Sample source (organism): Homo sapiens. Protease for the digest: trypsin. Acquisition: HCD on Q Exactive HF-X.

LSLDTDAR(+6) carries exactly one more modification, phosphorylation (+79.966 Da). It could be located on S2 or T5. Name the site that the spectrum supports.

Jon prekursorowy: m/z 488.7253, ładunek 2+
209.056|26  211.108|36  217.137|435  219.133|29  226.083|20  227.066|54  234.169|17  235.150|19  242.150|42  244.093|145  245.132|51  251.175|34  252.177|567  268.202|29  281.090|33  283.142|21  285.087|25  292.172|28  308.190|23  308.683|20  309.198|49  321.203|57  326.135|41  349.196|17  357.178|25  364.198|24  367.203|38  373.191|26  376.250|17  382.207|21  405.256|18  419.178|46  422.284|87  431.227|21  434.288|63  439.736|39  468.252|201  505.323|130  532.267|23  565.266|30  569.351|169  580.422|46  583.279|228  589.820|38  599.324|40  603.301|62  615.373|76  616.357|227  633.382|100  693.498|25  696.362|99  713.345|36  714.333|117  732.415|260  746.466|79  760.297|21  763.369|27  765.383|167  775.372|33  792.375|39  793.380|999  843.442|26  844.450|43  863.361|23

S2 is the site: LS(ph)LDTDAR(+6). Compatible with y4 at 468.252, y5 at 583.279 and y6 at 696.362: S2. Not compatible: T5.

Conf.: 0.99
Explained peaks:
235.150 y2-NH3
252.177 y2
281.090 b2
349.196 y3-H2O
367.203 y3
439.736 prec-H3PO4++
468.252 y4
565.266 y5-H2O
583.279 y5
696.362 y6
765.383 y7-H3PO4
863.361 y7